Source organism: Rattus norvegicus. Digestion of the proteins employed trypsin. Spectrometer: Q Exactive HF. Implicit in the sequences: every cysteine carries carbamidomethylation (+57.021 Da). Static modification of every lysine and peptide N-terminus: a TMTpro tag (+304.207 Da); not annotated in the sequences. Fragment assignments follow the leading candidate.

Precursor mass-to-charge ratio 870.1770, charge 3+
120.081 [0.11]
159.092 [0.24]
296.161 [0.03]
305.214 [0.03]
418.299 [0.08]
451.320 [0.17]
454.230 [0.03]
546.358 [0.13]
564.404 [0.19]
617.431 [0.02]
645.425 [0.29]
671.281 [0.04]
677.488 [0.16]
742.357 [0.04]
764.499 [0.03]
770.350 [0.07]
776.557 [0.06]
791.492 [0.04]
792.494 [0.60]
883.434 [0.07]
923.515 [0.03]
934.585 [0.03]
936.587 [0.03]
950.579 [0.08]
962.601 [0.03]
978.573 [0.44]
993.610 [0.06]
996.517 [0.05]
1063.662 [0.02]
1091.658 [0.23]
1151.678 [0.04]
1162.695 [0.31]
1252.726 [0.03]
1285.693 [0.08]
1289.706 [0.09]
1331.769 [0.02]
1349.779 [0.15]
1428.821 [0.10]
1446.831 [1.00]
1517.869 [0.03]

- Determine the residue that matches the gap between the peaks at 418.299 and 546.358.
  Peak-to-peak difference 128.059; matches glutamine (Q), residue mass 128.059.

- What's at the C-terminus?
  K = lysine.

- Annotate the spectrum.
  120.081: F immonium; 159.092: W immonium; 296.161: internal PPT; 305.214: whole tag; 418.299: b1; 451.320: y1; 454.230: internal PPTGT; 546.358: b2; 564.404: y2; 617.431: a3; 645.425: b3; 677.488: y3; 764.499: a4; 776.557: y4; 792.494: b4; 936.587: y5; 950.579: a5; 978.573: b5; 993.610: y6; 1063.662: a6; 1091.658: b6; 1151.678: y8; 1162.695: b7; 1252.726: y9; 1331.769: y10-18; 1349.779: y10; 1428.821: y11-18; 1446.831: y11; 1517.869: y12

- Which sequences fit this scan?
  IQVFWIAPPTGTGCVILK
Confidence: 0.99

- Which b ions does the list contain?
  b1, b2, b3, b4, b5, b6 and b7.

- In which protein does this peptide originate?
  Spondin-1 (Spon1, P35446), residues 143 to 160; it is shared, with other genes numbering 1.

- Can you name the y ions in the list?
  y1, y2, y3, y4, y5, y6, y8, y9, y10, y11 and y12.